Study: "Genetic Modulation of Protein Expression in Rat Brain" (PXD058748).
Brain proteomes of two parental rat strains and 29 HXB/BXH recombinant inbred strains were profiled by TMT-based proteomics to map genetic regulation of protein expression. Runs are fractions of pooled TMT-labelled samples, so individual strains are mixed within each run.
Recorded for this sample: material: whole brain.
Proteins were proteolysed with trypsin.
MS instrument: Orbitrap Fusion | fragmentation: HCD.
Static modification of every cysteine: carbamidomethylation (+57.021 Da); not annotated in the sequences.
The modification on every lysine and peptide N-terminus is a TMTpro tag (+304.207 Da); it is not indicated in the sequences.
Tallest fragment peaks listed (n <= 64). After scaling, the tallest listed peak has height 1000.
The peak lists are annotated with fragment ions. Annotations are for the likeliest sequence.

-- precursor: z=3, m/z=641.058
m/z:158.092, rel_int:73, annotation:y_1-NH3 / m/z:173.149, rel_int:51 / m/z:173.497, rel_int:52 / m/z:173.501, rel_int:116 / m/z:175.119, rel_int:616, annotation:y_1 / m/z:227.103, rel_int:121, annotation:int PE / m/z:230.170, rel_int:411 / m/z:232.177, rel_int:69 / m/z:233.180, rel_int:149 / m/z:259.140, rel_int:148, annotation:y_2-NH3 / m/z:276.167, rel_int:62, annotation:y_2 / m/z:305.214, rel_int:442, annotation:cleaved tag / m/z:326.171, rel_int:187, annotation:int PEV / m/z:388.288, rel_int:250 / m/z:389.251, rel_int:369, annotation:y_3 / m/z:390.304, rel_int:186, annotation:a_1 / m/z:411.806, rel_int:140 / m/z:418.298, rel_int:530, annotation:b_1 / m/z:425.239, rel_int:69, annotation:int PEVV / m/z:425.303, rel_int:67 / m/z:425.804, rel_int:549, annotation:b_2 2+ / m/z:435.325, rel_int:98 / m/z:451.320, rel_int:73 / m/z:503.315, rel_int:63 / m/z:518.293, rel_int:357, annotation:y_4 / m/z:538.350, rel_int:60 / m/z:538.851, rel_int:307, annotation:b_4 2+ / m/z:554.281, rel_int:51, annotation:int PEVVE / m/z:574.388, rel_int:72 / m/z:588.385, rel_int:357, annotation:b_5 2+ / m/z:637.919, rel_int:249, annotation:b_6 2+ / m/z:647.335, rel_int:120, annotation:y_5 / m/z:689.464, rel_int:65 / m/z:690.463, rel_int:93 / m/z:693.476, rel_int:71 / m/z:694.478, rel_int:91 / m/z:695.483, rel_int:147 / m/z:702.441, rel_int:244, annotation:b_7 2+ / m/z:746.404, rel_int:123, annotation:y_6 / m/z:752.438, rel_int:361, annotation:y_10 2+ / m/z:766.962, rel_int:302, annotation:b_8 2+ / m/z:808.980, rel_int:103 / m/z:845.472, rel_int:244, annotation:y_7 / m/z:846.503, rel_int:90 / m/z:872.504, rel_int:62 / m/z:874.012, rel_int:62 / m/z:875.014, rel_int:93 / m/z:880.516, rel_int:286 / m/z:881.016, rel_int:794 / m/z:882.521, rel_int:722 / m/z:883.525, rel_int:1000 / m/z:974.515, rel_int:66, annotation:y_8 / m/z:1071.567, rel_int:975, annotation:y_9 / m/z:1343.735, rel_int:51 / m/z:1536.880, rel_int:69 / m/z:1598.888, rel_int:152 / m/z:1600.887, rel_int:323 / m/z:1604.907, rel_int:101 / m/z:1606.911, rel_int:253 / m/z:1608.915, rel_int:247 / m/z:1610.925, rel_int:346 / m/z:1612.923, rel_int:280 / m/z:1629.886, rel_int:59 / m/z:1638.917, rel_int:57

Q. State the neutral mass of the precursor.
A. It comes to 1920.152 Da, via (m/z − 1.00728) × 3.

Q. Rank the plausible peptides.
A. LKPEVVEELTR - almost certain

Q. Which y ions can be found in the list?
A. y1, y2, y3, y4, y5, y6, y7, y8, y9 and y10.

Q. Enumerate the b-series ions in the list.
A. b1, b2, b4, b5, b6, b7 and b8.

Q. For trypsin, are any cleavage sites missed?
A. No, none.

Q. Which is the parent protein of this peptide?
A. Neuronal calcium sensor 1 (Ncs1, P62168), residues 8 to 18.